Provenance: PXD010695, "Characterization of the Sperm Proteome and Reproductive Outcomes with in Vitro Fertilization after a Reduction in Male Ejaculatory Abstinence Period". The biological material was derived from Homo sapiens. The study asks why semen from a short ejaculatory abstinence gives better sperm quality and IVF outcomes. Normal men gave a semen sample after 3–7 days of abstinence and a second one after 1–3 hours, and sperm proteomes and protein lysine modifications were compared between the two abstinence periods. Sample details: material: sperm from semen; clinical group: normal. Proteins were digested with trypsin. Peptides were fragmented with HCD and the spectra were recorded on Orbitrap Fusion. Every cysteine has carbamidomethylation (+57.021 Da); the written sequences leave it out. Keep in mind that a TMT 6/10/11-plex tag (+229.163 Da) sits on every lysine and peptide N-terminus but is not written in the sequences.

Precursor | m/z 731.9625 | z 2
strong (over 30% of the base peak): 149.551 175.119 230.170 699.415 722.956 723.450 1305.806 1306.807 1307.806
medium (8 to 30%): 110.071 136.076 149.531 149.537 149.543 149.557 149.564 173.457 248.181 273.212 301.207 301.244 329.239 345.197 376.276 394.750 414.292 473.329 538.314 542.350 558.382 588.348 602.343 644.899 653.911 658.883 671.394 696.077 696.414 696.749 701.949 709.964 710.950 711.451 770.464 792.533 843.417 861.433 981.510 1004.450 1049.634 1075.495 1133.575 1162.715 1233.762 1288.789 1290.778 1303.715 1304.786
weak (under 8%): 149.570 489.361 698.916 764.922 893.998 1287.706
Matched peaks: 376.28 (y1 +K) | 792.53 (y4 +RLF) | 1049.63 (y6 +QE) | 1162.72 (y7 +I) | 301.21 (b1 +A) | 414.29 (b2 +I) | 542.35 (b3 +Q) | 671.39 (b4 +E) | 273.21 (a1) | 722.96 (precursor-H2O++) | 723.45 (precursor-NH3++) | 230.17 (intact tag)
Proposed sequence: AIQERLFK
ID confidence: 0.95
Modifications: only the fixed ones
Formula: C62[13C]8H117N15[15N]2O16
Backbone bonds with an ion: 5 of 7
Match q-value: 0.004
Protein: Anillin (ANLN, Q9NQW6)